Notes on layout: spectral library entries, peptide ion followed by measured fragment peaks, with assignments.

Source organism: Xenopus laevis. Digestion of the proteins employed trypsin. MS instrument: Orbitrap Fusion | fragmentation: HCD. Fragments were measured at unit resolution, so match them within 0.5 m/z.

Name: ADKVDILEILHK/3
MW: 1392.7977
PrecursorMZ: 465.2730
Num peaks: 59
120.2 48
129.1 100 y1-H2O
130.1 35
136.1 43
147.1 41 y1
171.1 39
201.1 23
215.2 29
251.1 50
262.6 27
266.1 45 y2-H2O
284.2 100 y2
302.1 31
311.2 24
338.1 23
364.2 22
396.2 22 b4-H2O
397.2 48 y3
414.2 21 b4
421.2 36
428.2 20
439.2 35
456.3 22
510.3 52 y4
511.3 24 y4 isotope
529.2 84 b5
530.2 22 b5 isotope
534.3 46
543.3 19
621.3 37
639.3 94 y5
640.4 24 y5 isotope
642.3 96 b6
643.3 25 b6 isotope
652.3 21
732.4 25
733.5 12
752.4 27 y6
753.4 9 y6 isotope
754.4 5
755.4 11 b7
818.3 3
831.4 10
832.4 5
843.4 4
865.5 4 y7
884.4 5 b8
917.4 2
962.4 2
972.3 2
980.6 7 y8
982.5 3
983.5 1
1000.3 1
1002.5 2
1005.5 1
1029.6 2
1079.6 5 y9
1081.5 1
Posterior probability: 0.99

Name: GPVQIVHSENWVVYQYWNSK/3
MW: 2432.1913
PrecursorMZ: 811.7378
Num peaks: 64
129.0 100 y1-H2O
130.1 69
136.0 63 imm(Y)
155.1 55 b2
159.0 71 imm(W)
186.2 45
201.2 24
226.1 29 a3
234.2 35 y2
244.2 57
254.2 23 b3
258.2 24
326.9 18
328.1 20
341.2 58
348.2 29 y3
371.1 31
421.3 21
446.3 19
468.3 20
498.4 21
531.8 32
534.2 44 y4
536.3 22
543.8 26
566.0 25
599.8 20
611.0 48
613.1 32
624.4 55 b11++
681.3 72
697.3 40 y5
698.3 36
711.2 24
733.6 30
757.5 25
790.4 22 a8
796.5 22
798.5 30
808.4 28 y12++ or y6-NH3
825.4 42 y6
826.5 22 y6 isotope
942.5 23
948.6 33
972.7 24
988.4 69 y7
989.4 60
990.4 29
1014.2 34
1061.5 51 b10
1062.4 42 b10 isotope
1087.4 51 y8
1088.5 57
1096.5 41
1105.0 20
1110.7 33
1119.4 17
1187.5 23
1188.7 22
1189.6 21
1219.6 19
1247.6 26 b11
1248.6 26 b11 isotope
1311.5 19
Posterior probability: 0.99

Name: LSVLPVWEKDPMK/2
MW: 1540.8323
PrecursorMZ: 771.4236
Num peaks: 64
129.2 8 y1-H2O
136.1 11
147.1 10 y1
169.1 8
173.1 5 a2
197.2 6
201.1 17 b2
229.2 4
244.2 9
278.1 7 y2
282.1 73 b3-H2O
283.1 10
300.2 31 b3
301.2 4
375.2 34 y3
376.1 5 y3 isotope
383.2 5
385.3 7 a4
413.2 7 b4
467.4 3 y7++
484.3 2
490.3 5 y4
496.3 2
512.3 7
513.3 2
559.2 8
560.2 2
565.5 41 y9++
618.3 9 y5
619.2 3 y5 isotope
622.0 13 y10++
640.3 7
658.4 2
671.6 3 y11++
715.1 5 y12++
737.4 8
747.4 8 y6
755.3 32
756.3 12
852.4 2
868.4 5
869.4 4
894.9 2
933.4 21 y7
934.4 12 y7 isotope
941.0 3
955.8 2
983.4 3
984.3 3
1032.5 8 y8
1033.5 5 y8 isotope
1111.5 2 y9-H2O
1129.5 100 y9
1130.5 74 y9 isotope
1131.6 8
1167.6 5 b10
1168.6 8
1242.6 10 y10
1243.6 7 y10 isotope
1341.6 3 y11
1342.8 2 y11 isotope
1396.7 2
1428.8 2 y12
1429.7 2 y12 isotope
Posterior probability: 0.99

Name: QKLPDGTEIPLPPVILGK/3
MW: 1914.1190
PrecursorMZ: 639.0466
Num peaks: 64
129.2 19 b2++ or y1-H2O
130.1 15
136.1 36
147.1 10 y1
175.1 14
183.2 21
207.1 30
211.1 13
233.2 10
288.1 15
289.1 9
290.1 8
308.3 6
313.7 9 y6++
361.6 6
362.3 44 y7++
370.2 8 b3
395.0 7
407.2 10
426.4 18
435.3 13 b8++
467.3 10 b4 or y9++
486.3 15
487.2 11
500.3 7
520.3 13
523.8 8 y10++
589.8 11
595.4 7
596.4 8 y17+++
603.7 17
626.4 27 y6
627.3 23
628.4 24
715.0 17
723.4 100 y7
724.4 34 y7 isotope
731.7 12
755.8 12
775.6 14
831.1 15
839.8 33
852.3 20 b8-NH3
856.4 18 b16++
869.4 28 b8
870.4 12 b8 isotope
921.2 9
933.5 50 y9
934.5 31 y9 isotope
935.7 7
964.5 9 b9-H2O
982.5 7 b9
1011.4 4
1021.0 3
1032.6 2
1033.5 2
1061.4 2 b10-H2O
1093.5 3
1117.6 2
1132.8 2
1164.6 2
1176.7 2
1269.9 2
1391.6 2
Posterior probability: 0.99

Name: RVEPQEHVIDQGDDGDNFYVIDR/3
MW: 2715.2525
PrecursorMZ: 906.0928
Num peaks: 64
129.1 17 a1
130.1 5
136.0 8 imm(Y)
147.0 6
175.1 15 y1
244.2 12
290.1 7 y2
357.1 4
385.2 17 b3
403.2 14 y3
424.9 39
438.8 100 b7++
473.2 6
474.2 11
488.3 64 b8++
502.3 8 y4
530.9 4
544.7 20 b9++
574.3 4
602.5 43 b10++
610.5 10 b5
611.4 5 b5 isotope
665.3 8 y5
666.3 15 b11++
695.0 5 b12++
739.3 34 b6
740.3 14 b6 isotope
752.1 5
752.9 6
792.3 6
810.0 10 b14++ or b21+++
876.4 20 b7
877.5 7 b7 isotope
887.5 7
888.6 8
899.8 7
900.5 19 p-H2O+++
926.5 12 y7
952.7 7
975.5 12 b8
1026.4 4 b18++
1027.0 5
1088.6 7 b9
1094.3 5
1098.3 14
1099.4 14
1108.1 6 b19++
1156.5 8
1157.6 10 b20++ or y20-H2O++
1166.9 7 y20++
1203.6 7 b10
1204.6 5 b10 isotope
1213.6 13 y10
1214.5 8 y10 isotope
1328.5 6 y11
1385.5 22 y12
1386.5 13 y12 isotope
1496.6 12 y13-NH3
1497.5 5 y13-NH3 isotope
1513.6 7 y13
1514.6 6 y13 isotope
1628.6 10 y14
1629.6 7 y14 isotope
1741.7 7 y15
Posterior probability: 0.99